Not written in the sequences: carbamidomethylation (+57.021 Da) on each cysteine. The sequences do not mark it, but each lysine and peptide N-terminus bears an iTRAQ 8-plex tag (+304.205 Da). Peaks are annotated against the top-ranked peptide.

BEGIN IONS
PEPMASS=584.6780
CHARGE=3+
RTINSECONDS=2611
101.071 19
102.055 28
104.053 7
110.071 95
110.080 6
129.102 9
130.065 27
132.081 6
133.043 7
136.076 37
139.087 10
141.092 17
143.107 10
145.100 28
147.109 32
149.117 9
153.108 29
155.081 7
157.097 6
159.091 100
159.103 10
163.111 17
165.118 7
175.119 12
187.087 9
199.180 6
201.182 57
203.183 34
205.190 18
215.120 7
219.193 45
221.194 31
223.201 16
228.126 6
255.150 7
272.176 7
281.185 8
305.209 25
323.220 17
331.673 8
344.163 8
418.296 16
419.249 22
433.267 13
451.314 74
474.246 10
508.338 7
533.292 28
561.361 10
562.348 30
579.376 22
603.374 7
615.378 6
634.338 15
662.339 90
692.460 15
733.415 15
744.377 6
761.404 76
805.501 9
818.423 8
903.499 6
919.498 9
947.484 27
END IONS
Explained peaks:
451.314 → y1 +K
579.376 → y2 +Q
692.460 → y3 +I
419.249 → b1 +N
533.292 → b2 +N
662.339 → b3 +E
761.404 → b4 +V
947.484 → b5 +W
561.361 → y2-H2O
562.348 → y2-NH3
744.377 → b4-NH3
634.338 → a3
733.415 → a4
101.071 → imm(Q)
102.055 → imm(E)
159.091 → imm(W)
305.209 → whole tag
Shortlist:
* NNEVWLIQK (prob. 99%)
Modifications: only the fixed ones
Chemical formula: C66[13C]14H130N20[15N]2O21
Theoretical neutral mass: 1751.0191 Da
Cleavages seen: 8 of 8
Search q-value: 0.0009
From protein: Heme-binding protein 2 (HEBP2, A0A8C2RRP3)
Protein positions: 236-244
Neutral mass: 1751.012 Da

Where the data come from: Sampled organism(s): Capra hircus. Conditions of this sample: strain: Anhui white goat; material: ovary; itraq mix: prepubertal and pubertal ovaries. The digest was prepared with trypsin. Spectra from Q Exactive HF.